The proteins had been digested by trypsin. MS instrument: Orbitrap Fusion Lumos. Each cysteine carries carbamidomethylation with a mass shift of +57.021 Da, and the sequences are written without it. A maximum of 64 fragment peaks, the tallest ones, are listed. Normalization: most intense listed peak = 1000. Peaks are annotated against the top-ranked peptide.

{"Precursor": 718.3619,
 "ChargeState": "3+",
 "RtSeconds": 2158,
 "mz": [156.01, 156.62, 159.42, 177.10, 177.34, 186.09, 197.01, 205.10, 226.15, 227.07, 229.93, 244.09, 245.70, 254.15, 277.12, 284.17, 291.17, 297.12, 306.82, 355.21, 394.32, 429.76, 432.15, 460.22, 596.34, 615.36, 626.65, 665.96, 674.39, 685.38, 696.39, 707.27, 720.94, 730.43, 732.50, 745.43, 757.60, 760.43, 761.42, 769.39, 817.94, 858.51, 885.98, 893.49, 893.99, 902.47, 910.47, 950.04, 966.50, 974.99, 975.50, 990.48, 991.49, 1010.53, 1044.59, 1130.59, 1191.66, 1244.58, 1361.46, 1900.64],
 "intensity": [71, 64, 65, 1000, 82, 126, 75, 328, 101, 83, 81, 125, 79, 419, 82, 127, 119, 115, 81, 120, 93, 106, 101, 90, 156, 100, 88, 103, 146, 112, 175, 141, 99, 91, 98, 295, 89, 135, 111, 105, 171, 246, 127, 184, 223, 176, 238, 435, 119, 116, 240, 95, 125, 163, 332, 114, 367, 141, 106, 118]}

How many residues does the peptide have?
18 residues in total.

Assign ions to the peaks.
674.39 y5; 745.43 y6 +A; 858.51 y7 +L; 429.76 y7 2+; 1044.59 y8 +W; 1191.66 y9 +F; 596.34 y9 2+; 696.39 y11 2+ +SI; 817.94 y13 2+ +DQ; 910.47 y15 2+ +GQ; 974.99 y16 2+ +E; 205.10 b2 +GF; 177.10 a2; 186.09 int GQ; 244.09 int QD; 277.12 int FE; 975.50 y16 2+ isotope

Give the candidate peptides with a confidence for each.
GFEGQDQSIFWLAEKNRK
ID confidence: 99%
Alternatives: none close